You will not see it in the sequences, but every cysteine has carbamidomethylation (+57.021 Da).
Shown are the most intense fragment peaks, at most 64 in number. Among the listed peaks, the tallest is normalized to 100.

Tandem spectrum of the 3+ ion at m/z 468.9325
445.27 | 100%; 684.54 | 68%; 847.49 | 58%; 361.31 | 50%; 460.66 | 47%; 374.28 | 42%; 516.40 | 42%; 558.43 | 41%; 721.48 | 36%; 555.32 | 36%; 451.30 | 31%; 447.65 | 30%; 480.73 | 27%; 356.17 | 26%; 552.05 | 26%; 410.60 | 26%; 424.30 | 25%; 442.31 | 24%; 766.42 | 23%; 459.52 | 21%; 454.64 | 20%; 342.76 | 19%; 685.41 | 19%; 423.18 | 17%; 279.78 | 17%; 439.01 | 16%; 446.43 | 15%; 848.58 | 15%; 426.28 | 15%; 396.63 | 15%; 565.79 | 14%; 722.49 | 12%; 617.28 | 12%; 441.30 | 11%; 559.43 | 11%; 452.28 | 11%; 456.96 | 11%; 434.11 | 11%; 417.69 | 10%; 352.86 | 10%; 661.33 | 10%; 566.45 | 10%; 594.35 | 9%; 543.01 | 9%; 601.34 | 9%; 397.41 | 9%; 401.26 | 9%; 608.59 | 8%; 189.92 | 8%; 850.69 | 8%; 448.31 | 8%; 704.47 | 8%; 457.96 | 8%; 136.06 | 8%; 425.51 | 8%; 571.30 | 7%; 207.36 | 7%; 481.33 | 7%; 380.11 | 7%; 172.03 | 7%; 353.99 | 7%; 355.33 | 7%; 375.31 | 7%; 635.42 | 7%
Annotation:
136.06: Imm-Y
279.78: y(5)++
342.76: b(5)++
361.31: y(6)++
374.28: y(3)+
375.31: y(3)+ 13C
424.30: b(6)++ or b(3)-H2O+
442.31: b(3)+
445.27: y(4)+
446.43: y(4)+ 13C
480.73: b(7)++
516.40: b(8)++
555.32: b(4)+
558.43: y(5)+
559.43: y(5)+ 13C
565.79: b(9)++
684.54: b(5)+
685.41: b(5)+ 13C
704.47: y(6)-NH3+
721.48: y(6)+
722.49: y(6)+ 13C
847.49: b(6)+
848.58: b(6)+ 13C
ID: (+43.01)-ERILEYLAVQK, probability 50%

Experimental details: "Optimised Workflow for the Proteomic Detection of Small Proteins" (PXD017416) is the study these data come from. Organism: Bacillus subtilis subsp. subtilis str. 168. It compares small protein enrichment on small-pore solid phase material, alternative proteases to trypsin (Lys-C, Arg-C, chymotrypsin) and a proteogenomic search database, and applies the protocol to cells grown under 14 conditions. Conditions of this sample: strain: 168 trp+; material: cells; extract: Lys-C digest; method: LTQ Orbitrap Elite, CID. Proteins were subjected to digestion with trypsin. Fragmentation method: CID. Fragments were measured at unit resolution, so match them within 0.5 m/z.